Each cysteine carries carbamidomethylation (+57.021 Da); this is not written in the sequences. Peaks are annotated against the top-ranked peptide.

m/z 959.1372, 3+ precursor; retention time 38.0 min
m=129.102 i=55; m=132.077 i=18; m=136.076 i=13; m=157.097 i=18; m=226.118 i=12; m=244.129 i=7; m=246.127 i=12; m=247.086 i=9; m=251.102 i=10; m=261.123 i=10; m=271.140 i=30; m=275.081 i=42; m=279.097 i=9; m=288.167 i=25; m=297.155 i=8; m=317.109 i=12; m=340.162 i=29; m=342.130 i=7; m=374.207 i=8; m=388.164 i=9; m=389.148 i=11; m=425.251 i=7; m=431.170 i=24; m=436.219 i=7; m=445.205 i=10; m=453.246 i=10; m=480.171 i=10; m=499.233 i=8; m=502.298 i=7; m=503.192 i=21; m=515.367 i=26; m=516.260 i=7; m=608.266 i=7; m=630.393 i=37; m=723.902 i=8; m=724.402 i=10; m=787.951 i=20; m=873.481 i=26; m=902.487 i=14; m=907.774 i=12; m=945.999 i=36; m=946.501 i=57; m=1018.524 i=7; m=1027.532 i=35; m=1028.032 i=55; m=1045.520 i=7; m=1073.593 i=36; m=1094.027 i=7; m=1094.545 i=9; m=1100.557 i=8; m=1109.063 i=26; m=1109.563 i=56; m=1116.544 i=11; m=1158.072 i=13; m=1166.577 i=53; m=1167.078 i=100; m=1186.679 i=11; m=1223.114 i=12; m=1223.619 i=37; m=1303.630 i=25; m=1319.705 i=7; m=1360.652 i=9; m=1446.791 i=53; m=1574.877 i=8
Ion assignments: y21++ M+1 1167.078, y18++ M+1 946.501, y20++ M+1 1109.563, y19++ M+1 1028.032, a2 129.102, y21++ 1166.577, y13 1446.791, internal-NC 275.081, y5 630.393, y18++ 945.999, y10 1073.593, y19++ 1027.532, b3 271.140, y4 515.367, y20++ 1109.063, y8 873.481, b4 431.170, internal-NCID 503.192, y14++ 787.951, b2 157.097, y17++ 902.487, Imm-Y 136.076, y21-NH3++ 1158.072, y22++ 1223.114, internal-SGGD 317.109, y11 1186.679, internal-CID 389.148, y13++ M+1 724.402, internal-PY 261.123, internal-YS 251.102, internal-NCI 388.164, internal-DY 279.097, internal-NC-CO 247.086, y13++ 723.902, y14 1574.877, internal-PYL 374.207, y20-NH3++ 1100.557, y19-H2O++ 1018.524, internal-DK 244.129
Best match: GVNCIDYYSGGDKPYLISGADDRLVK
Conf.: secure
Mods: only the fixed ones
Elemental formula: C126H195N33O42S
Matched intensity: 76%
Cleavages seen: 15 of 25
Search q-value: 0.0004
From protein: Coatomer subunit beta' (COPB2, P35606)
Measured neutral mass: 2874.390 Da
Order not fixed by the main ion series: G1-V2, G10-D12, P14-Y15, I17-S18, G19-D21, R23-K26

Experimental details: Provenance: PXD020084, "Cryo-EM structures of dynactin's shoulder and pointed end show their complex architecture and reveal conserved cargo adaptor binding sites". Organism: Homo sapiens. Recorded for this sample: run type: fraction series; material: purified dynactin complex from brain; treatment: BS3 crosslinking; dose: 1.5 mM BS3; time: 2 hours crosslinking at 4 °C; extract: peptide size exclusion crosslink enrichment; fraction: SEC fraction 10. Peptides were generated by digestion with trypsin. Measurements were performed with Orbitrap Fusion Lumos as the instrument.